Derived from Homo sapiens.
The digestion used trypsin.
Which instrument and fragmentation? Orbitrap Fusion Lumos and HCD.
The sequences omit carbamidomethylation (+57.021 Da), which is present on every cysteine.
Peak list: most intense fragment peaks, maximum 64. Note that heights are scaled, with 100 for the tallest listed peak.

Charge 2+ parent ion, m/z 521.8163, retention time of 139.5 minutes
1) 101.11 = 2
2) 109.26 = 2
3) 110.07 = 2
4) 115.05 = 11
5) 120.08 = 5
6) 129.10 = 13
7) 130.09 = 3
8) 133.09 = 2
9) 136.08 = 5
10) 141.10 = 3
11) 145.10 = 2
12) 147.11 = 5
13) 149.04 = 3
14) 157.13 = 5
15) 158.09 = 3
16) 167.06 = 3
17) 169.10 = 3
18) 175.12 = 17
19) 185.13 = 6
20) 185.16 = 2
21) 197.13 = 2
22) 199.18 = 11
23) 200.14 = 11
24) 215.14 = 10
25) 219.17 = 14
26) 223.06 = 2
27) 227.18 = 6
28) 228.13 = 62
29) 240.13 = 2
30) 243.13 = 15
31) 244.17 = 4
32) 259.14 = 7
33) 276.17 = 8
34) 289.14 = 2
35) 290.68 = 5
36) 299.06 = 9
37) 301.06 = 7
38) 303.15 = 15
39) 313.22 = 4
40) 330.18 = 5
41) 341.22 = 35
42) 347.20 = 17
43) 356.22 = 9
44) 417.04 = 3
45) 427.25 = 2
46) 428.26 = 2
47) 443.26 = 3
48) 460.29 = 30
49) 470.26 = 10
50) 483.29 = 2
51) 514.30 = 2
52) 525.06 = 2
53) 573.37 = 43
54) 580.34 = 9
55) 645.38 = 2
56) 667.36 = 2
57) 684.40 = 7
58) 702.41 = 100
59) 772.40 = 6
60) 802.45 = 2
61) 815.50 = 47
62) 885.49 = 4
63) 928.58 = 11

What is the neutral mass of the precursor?
Neutral mass = 2 × (m/z − 1.00728) = 1041.618 Da.

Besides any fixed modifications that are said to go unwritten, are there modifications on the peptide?
The answer is no.

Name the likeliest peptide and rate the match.
- NLLEKVAQK (99%)

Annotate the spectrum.
- K immonium, 101.11
- y1-H2O, 129.10
- y1-NH3, 130.09
- y1, 147.11
- internal-LL-CO, 199.18
- a2, 200.14
- internal-LE-CO, 215.14
- internal-LL, 227.18
- b2, 228.13
- internal-LE, 243.13
- b5-H2O 2+, 290.68
- a3, 313.22
- b3, 341.22
- internal-LLE, 356.22
- b4, 470.26
- y5, 573.37
- b5-H2O, 580.34
- y6-H2O, 684.40
- y6, 702.41
- y7, 815.50
- y8, 928.58